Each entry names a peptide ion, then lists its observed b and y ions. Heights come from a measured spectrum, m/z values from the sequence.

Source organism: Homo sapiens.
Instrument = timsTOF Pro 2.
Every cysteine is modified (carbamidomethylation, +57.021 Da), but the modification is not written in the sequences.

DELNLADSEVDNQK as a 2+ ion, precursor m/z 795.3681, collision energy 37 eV
(472.204,999) "b4+" / (1005.448,844) "y9+" / (504.241,821) "y4+" / (585.288,775) "b5+" / (656.325,643) "b6+" / (358.161,434) "b3+" / (732.352,434) "y6+" / (858.384,418) "b8+"
(819.384,341) "y7+" / (934.411,333) "y8+" / (771.352,325) "b7+" / (603.310,318) "y5+" / (1118.532,318) "y10+" / (245.077,302) "b2+" / (389.214,302) "y3+" / (1232.575,263) "y11+"
(275.171,256) "y2+" / (1443.623,209) "b13+" / (987.427,186) "b9+"

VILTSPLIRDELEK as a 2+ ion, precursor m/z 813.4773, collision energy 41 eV
(326.244,999) "b3+" / (213.160,879) "b2+" / (518.282,775) "y4+" / (514.324,701) "b5+" / (633.309,701) "y5+" / (389.239,686) "y3+" / (276.155,626) "y2+" / (427.292,432) "b4+"
(902.494,358) "y7+" / (789.410,343) "y6+" / (1199.663,313) "y10+" / (1300.711,164) "y11+" / (1479.842,164) "b13+" / (1112.631,149) "y9+" / (1413.795,149) "y12+"

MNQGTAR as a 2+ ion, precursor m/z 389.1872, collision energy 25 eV
(532.284,999) "y5+" / (646.327,973) "y6+" / (404.225,902) "y4+" / (347.204,290) "y3+" / (246.091,200) "b2+" / (246.156,77) "y2+"

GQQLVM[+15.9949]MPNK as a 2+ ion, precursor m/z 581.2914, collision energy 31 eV
(358.208,999) "y3+" / (427.230,924) "b4+" / (261.156,865) "y2+" / (735.353,820) "y6+" / (314.146,731) "b3+" / (489.249,716) "y4+" / (673.334,716) "b6+" / (976.495,656) "y8+"
(848.437,597) "y7+" / (636.284,462) "y5+" / (804.374,164) "b7+"